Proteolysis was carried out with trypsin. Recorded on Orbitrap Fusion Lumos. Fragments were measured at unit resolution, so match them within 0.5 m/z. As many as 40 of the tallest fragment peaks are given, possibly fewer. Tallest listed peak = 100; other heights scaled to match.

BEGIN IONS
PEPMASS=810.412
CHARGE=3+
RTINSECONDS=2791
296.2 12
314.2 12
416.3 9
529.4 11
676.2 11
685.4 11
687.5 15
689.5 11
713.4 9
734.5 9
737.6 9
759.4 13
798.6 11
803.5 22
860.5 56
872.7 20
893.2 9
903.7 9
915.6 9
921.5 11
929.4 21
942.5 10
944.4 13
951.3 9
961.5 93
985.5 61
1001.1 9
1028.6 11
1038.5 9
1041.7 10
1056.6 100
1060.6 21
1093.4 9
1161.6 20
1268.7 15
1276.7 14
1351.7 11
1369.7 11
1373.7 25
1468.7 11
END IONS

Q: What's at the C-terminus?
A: That is arginine (R).

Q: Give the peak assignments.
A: y3 416.3; y4 529.4; b13(2+) 685.4; y12(2+) 687.5; y5 689.5; y6 803.5; y7 860.5; y8-NH3 944.4; y8 961.5; b9 985.5; a10 1028.6; y19(2+) or b10-H2O 1038.5; b10 1056.6; y9 1060.6; y10 1161.6; b12 1268.7; y11 1276.7; b13-H2O 1351.7; b13 1369.7; y12 1373.7; b14 1468.7

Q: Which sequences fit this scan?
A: {"LIQRGSNTDAPDTVTGNC[Carbamidomethyl]LLQR": "confident, 99%"}

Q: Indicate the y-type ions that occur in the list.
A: y3, y4, y5, y6, y7, y8, y9, y10, y11 and y12.

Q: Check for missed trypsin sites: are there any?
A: The peptide has 1, after R4.

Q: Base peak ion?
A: mz=1056.6; ion=b10; description=the first 10 residues (LIQRGSNTDA), charge 1+